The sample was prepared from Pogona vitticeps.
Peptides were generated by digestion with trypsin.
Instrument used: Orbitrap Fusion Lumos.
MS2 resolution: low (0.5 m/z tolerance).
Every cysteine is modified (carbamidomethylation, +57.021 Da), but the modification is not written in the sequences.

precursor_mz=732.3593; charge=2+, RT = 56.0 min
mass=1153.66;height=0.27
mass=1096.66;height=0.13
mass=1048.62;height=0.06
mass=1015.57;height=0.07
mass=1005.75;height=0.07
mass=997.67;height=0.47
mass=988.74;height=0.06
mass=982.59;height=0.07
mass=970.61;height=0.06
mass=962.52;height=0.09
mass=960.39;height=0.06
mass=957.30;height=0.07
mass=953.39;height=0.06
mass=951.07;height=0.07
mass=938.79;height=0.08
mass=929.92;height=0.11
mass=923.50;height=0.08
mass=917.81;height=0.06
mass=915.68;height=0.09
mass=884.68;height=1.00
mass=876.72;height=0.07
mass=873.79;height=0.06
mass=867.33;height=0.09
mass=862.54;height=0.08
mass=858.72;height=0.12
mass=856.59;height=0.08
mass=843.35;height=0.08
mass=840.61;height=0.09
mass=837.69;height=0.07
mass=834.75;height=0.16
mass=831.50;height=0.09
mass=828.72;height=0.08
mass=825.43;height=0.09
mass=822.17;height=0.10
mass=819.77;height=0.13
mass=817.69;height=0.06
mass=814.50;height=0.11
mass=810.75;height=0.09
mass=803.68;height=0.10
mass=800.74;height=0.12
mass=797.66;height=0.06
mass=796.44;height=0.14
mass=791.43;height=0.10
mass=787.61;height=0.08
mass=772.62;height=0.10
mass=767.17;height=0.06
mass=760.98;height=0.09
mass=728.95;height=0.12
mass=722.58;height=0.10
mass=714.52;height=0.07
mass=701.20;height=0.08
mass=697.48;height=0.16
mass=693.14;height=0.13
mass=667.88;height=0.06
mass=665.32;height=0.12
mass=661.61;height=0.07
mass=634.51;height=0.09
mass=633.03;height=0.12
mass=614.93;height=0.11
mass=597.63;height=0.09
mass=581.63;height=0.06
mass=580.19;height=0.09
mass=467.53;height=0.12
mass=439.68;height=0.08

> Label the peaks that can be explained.
787.61 y7; 884.68 y8 +P; 997.67 y9 +L; 1096.66 y10 +V; 1153.66 y11 +G; 467.53 b4; 580.19 b5 +L; 1048.62 b9; 960.39 b8-NH3

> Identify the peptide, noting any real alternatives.
M(+15.99)YGVLPWNASPGR, 99%

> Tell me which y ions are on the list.
y7, y8, y9, y10 and y11.

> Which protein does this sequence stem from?
Myelin proteolipid protein isoform X1 (PLP1, A0ABM5EVG8), residues 242 to 254.